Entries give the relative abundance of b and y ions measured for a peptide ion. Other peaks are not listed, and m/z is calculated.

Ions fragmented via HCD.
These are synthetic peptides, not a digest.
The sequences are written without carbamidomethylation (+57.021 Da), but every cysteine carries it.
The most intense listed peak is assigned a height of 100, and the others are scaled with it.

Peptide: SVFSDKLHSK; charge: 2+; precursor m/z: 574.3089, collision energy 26
147.113	7	y(1)
187.108	31	b(2)
234.145	17	y(2)
334.176	8	b(3)
371.204	9	y(3)
407.725	4	y(7) 2+
421.208	2	b(4)
457.740	3	b(8) 2+
481.259	100	y(8) 2+
484.288	5	y(4)
501.256	3	b(9) 2+
530.793	6	y(9) 2+
536.235	3	b(5)
612.383	10	y(5)
664.330	1	b(6)
727.410	10	y(6)
777.414	7	b(7)
814.442	36	y(7)
914.473	14	b(8)
961.510	67	y(8)
1001.505	4	b(9)

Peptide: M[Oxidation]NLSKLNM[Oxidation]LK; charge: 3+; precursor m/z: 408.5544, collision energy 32
147.113	91	y(1)
260.197	35	y(2)
262.086	50	b(2)
295.652	3	b(5) 2+
317.683	6	y(5) 2+
375.170	35	b(3)
381.731	40	y(6) 2+
407.232	34	y(3)
425.247	92	y(7) 2+
462.202	3	b(4)
481.789	21	y(8) 2+
521.275	95	y(4)
538.810	7	y(9) 2+
590.297	10	b(5)
634.359	100	y(5)
703.381	6	b(6)
762.454	17	y(6)
817.424	2	b(7)
849.486	24	y(7)

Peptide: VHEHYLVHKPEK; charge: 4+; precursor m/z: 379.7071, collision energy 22
147.113	8	y(1)
187.108	8	y(3) 2+
237.135	16	b(2)
251.155	8	y(4) 2+
252.122	14	b(4) 2+
276.155	4	y(2)
319.685	10	y(5) 2+
333.653	6	b(5) 2+
338.531	12	y(8) 3+
339.175	4	b(8) 3+
366.177	4	b(3)
369.219	14	y(6) 2+
373.208	55	y(3)
381.873	67	b(9) 3+
384.217	2	y(9) 3+
390.195	8	b(6) 2+
425.761	14	y(7) 2+
427.231	12	y(10) 3+
439.730	2	b(7) 2+
457.239	6	b(11) 3+
472.918	100	y(11) 3+
501.303	8	y(4)
503.236	16	b(4)
507.293	14	y(8) 2+
508.259	4	b(8) 2+
572.307	4	b(9) 2+
575.822	4	y(9) 2+
638.362	6	y(5)
640.343	2	y(10) 2+
666.299	4	b(5)
737.430	4	y(6)
779.383	6	b(6)
878.452	6	b(7)